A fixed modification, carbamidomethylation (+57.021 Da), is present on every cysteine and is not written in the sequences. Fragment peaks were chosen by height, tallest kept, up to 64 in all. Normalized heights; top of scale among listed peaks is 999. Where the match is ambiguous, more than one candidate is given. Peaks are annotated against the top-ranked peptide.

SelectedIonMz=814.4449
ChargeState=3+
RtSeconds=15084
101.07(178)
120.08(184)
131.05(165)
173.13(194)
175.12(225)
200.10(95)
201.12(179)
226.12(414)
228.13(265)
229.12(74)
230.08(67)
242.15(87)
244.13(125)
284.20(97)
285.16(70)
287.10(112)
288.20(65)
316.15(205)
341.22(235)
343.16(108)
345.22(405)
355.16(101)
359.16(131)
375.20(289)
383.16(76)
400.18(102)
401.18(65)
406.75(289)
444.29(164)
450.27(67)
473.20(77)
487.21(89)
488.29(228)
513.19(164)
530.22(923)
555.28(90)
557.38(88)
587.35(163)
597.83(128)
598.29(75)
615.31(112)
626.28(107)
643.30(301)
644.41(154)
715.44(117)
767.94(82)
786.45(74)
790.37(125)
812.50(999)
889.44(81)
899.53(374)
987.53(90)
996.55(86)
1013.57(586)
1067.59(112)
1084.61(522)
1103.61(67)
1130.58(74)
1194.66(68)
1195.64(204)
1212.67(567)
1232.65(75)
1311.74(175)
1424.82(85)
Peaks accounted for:
y1: 175.12
y2: 288.20
y3: 345.22
y4: 444.29
y5: 557.38
y6: 644.41
y7: 715.44
y8: 812.50
y8^2: 406.75
y9: 899.53
y9^2: 450.27
y10: 1013.57
y11: 1084.61
y12: 1212.67
y13: 1311.74
y14: 1424.82
b1: 131.05
b2: 244.13
b3: 359.16
b4: 473.20
b5: 530.22
b6: 643.30
b7: 790.37
b8: 889.44
b10: 1130.58
y10-NH3: 996.55
y11-NH3: 1067.59
y12-H2O: 1194.66
y12-NH3: 1195.64
y12-H2O^2: 597.83
y15-H2O^2: 767.94
b2-H2O: 226.12
b5-NH3: 513.19
b6-NH3: 626.28
a6: 615.31
SL-CO internal: 173.13
QA internal: 200.10
SL internal: 201.12
VQ internal: 228.13
ID internal: 229.12
DN internal: 230.08
QL internal: 242.15
NGI internal: 285.16
DNG internal: 287.10
VQL internal: 341.22
IDN internal: 343.16
FVQ internal: 375.20
IDNG internal: 400.18
QANS internal: 401.18
IFVQ internal: 488.29
Imm-Q: 101.07
Imm-F: 120.08
Peptide call: [Carbamyl]-SIDNGIFVQLVQANSPASLVGLR [very high]
Formula: C107H177N31O34; Monoisotopic mass: 2440.3074 Da; Bonds covered: 22 of 22; Source protein: Syntenin-1 (SDCBP, O00560); Observed mass: 2440.313 Da; Order taken from the database: none

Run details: Sample species: Homo sapiens. Sample details: material: cell line; strain: 59M. Digestion protease: trypsin. MS/MS fragmentation: HCD.